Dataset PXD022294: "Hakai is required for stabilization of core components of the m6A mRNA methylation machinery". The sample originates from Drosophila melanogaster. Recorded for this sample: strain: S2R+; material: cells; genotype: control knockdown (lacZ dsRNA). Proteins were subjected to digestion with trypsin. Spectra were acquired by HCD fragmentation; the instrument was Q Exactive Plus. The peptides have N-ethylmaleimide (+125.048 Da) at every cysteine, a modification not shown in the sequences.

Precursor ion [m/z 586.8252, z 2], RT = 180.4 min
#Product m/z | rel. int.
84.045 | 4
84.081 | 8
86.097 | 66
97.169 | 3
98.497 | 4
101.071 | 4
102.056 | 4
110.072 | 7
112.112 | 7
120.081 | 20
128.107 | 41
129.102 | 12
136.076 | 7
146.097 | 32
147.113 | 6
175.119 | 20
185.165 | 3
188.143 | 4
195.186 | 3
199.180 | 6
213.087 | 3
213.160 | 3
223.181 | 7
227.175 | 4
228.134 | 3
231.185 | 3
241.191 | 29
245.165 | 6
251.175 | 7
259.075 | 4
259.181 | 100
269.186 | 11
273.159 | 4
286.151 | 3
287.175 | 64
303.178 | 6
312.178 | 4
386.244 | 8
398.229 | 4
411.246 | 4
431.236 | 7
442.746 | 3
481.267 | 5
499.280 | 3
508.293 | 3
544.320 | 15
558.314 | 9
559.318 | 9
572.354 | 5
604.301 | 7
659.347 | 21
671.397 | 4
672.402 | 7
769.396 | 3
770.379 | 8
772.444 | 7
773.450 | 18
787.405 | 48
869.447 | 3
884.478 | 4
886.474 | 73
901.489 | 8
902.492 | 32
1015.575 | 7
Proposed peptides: {"(+26.02)-LFVQDLQQR": "80%", "anything else": "20%"}
Explained peaks: 175.119 -> y1+; 303.178 -> y2+; 431.236 -> y3+; 544.320 -> y4+; 659.347 -> y5+; 787.405 -> y6+; 886.474 -> y7+; 287.175 -> b2+; 386.244 -> b3+; 286.151 -> y2-NH3+; 769.396 -> y6-H2O+; 770.379 -> y6-NH3+; 869.447 -> y7-NH3+; 112.112 -> a1+; 259.181 -> a2+; 228.134 -> int(VQ); 84.045 -> immonium Q-NH3; 86.097 -> immonium L/I; 101.071 -> immonium Q; 120.081 -> immonium F